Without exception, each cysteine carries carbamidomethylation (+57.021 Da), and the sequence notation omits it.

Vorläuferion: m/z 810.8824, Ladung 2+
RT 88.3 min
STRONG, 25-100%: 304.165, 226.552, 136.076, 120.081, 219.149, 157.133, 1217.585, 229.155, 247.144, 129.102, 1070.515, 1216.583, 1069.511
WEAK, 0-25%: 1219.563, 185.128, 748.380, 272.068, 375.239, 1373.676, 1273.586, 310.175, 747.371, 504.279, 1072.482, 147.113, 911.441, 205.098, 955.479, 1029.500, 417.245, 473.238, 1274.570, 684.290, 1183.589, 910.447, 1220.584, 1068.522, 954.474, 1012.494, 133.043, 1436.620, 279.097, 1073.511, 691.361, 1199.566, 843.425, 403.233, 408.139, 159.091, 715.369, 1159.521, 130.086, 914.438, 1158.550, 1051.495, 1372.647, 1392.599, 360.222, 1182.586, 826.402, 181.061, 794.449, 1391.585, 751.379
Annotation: 147.11 [y1 +K] | 310.18 [y2 +Y] | 473.24 [y3 +Y] | 715.37 [y5 +EL] | 843.43 [y6 +Q] | 1029.50 [y7 +W] | 1158.55 [y8 +E] | 1273.59 [y9 +D] | 1436.62 [y10 +Y] | 185.13 [b2 +AL] | 129.10 [y1-H2O] | 130.09 [y1-NH3] | 826.40 [y6-NH3] | 1012.49 [y7-NH3] | 157.13 [a2] | 408.14 [internal-YDE] | 136.08 [imm(Y)] | 159.09 [imm(W)]
Likeliest peptide: ALYDEWQELYYK [99%]
Error: -0.3 ppm
Explained intensity: 26%
Backbone bonds with an ion: 9 of 11
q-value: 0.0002
Neutral mass: 1619.750 Da
Stretches of unproven order: A1-L2, E8-L9
Probably mixed in: VFGVFGTYGWSGGGVK, charge 2, m/z 809.41; its peaks: 247.14 [b2] | 304.17 [b3] | 360.22 [y4] | 403.23 [b4] | 417.25 [y5] | 504.28 [y6] | 910.45 [y9]

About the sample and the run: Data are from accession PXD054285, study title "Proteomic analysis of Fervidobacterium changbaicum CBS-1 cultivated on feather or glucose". organism=Fervidobacterium changbaicum. Conditions of this sample: strain: CBS-1; genome: CP026721. Peptides were produced with trypsin as the protease. Data were collected on Orbitrap Exploris 480.